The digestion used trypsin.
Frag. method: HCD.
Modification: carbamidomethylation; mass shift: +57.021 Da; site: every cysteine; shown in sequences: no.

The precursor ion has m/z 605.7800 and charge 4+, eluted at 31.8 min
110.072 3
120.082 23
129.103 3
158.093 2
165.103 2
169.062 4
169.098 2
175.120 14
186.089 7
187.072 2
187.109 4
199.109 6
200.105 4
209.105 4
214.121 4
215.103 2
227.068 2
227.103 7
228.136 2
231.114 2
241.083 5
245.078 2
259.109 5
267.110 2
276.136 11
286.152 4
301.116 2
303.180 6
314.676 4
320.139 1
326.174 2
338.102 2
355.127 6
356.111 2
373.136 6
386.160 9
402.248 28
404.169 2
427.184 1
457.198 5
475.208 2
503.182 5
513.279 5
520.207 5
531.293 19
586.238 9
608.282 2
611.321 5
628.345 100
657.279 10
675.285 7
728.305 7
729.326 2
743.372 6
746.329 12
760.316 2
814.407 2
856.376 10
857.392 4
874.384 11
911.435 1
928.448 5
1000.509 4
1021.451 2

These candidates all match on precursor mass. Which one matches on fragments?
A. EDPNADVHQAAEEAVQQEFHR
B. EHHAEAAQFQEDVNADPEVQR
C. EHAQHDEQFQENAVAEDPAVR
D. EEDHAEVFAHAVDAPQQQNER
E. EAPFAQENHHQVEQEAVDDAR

B, sequence EHHAEAAQFQEDVNADPEVQR. b and y ions matched to peaks: 2 for A, 16 for B, 2 for C, 1 for D and 1 for E.

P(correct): 0.99
Labelled peaks: {"110.072": "immonium H", "120.082": "immonium F", "158.093": "y1-17", "175.120": "y1", "186.089": "int NA", "187.072": "int AD", "187.109": "int DV-28", "199.109": "int PE-28", "200.105": "int AQ", "209.105": "int HA", "214.121": "int VN", "215.103": "int DV", "227.068": "int ED-18", "227.103": "int PE", "228.136": "int VQ", "245.078": "int ED", "267.110": "b2", "276.136": "int QF", "286.152": "y2-17", "301.116": "int NAD", "303.180": "y2", "314.676": "y5^2+", "326.174": "int PEV", "355.127": "int QED-18", "373.136": "int QED", "386.160": "b3-18", "402.248": "y3", "404.169": "b3", "457.198": "b4-18", "475.208": "b4", "513.279": "y4-18", "520.207": "int FQED", "531.293": "y4", "586.238": "b5-18", "611.321": "y5-17", "628.345": "y5", "657.279": "b6-18", "675.285": "b6", "743.372": "y6", "746.329": "b7", "814.407": "y7", "856.376": "b8-18", "874.384": "b8", "911.435": "y8-17", "928.448": "y8", "1021.451": "b9"}